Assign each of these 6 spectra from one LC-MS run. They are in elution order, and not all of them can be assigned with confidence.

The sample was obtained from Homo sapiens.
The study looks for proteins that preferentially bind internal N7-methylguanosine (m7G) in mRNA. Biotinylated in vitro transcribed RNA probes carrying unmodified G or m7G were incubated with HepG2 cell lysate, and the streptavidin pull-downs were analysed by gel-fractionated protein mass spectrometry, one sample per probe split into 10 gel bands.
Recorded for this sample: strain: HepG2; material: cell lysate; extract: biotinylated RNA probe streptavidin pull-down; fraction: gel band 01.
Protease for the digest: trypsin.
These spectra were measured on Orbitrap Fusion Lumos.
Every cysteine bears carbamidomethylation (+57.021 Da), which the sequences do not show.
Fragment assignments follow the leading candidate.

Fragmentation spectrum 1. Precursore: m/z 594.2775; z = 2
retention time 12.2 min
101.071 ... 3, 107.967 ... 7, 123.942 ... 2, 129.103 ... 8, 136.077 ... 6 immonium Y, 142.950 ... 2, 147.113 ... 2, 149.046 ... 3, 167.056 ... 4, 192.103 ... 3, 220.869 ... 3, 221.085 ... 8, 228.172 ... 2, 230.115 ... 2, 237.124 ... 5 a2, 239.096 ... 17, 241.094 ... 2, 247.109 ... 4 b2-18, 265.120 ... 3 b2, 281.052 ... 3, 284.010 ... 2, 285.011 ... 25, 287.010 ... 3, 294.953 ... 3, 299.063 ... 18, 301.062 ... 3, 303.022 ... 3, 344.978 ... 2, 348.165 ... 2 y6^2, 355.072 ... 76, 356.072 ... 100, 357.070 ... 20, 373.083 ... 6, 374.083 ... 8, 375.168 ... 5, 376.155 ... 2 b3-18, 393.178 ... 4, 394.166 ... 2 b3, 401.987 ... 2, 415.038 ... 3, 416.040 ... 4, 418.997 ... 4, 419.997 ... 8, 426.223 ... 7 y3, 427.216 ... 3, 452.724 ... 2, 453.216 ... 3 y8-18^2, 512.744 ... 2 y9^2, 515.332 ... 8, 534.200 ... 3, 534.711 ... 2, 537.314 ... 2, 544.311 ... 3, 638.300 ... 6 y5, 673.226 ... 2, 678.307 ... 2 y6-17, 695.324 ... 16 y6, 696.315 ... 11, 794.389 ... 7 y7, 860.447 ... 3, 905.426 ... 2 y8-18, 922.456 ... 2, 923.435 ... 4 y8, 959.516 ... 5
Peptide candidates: {"YTQ[Deamidated]VGPDHNR": "moderate", "YTQVGPDHNR selected as M+1": "very weak"}
A deamidated peptide is hard to tell from a heavier isotope of the unmodified one.
Protein match: ATP-dependent RNA helicase A (DHX9, Q08211)
Residues: 200-209

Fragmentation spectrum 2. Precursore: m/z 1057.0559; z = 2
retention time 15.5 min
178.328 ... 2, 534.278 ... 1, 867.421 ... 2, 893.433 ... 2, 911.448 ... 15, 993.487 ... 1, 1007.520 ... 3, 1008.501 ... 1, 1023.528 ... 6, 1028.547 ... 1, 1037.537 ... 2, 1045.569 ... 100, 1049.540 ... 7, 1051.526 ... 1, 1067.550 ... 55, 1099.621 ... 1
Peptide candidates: unidentified

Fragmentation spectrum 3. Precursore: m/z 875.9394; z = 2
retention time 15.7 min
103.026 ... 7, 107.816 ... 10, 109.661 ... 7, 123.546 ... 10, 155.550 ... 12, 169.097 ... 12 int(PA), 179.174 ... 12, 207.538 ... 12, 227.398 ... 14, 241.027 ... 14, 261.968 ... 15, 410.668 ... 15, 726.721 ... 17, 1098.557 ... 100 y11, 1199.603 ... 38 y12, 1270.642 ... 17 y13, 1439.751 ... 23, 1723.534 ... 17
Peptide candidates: {"SPAGPAATPAQAQ[Deamidated]AASTPR": "very weak", "SPAGPAATPAQ[Deamidated]AQAASTPR": "very weak"}
Localization is not certain.

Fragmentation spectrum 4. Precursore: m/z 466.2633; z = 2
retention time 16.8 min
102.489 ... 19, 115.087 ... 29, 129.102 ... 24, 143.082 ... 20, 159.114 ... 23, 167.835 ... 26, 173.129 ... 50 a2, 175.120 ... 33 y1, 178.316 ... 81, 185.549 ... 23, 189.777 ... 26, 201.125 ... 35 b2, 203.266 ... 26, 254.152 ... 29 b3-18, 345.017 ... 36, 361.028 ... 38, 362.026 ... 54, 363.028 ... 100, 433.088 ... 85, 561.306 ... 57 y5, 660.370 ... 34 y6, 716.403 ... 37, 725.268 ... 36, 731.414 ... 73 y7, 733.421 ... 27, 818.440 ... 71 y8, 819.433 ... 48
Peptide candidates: {"ISAVSVAER": "strong"}
Elemental formula: C39H70N12O14
Calculated mass: 930.5134 Da

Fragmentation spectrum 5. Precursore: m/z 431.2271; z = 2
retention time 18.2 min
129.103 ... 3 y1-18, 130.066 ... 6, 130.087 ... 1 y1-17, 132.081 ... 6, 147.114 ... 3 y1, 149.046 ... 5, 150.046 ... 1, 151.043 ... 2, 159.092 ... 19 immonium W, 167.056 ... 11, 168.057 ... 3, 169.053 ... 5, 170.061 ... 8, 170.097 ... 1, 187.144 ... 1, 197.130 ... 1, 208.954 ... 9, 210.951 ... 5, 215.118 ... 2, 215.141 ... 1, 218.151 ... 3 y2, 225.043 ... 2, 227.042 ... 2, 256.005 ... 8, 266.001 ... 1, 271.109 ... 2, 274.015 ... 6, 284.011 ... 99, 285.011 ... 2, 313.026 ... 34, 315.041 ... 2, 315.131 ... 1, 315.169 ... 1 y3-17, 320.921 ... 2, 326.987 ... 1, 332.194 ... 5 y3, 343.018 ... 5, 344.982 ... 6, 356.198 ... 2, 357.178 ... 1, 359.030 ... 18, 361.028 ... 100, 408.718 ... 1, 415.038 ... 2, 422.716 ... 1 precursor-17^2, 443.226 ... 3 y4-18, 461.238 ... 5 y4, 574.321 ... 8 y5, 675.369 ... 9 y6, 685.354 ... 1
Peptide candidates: {"WTLENAK": "strong"}
Elemental formula: C39H60N10O12
Calculated mass: 860.4392 Da
Protein match: ATP-dependent RNA helicase A (DHX9, Q08211)
Residues: 176-182

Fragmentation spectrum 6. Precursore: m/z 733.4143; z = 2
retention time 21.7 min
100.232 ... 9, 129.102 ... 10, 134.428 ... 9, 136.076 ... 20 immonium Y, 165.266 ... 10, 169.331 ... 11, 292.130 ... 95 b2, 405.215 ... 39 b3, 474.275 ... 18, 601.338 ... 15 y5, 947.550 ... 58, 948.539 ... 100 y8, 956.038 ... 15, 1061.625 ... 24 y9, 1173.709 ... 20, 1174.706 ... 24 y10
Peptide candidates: {"YQILPLHSQ[Deamidated]IPR": "moderate"}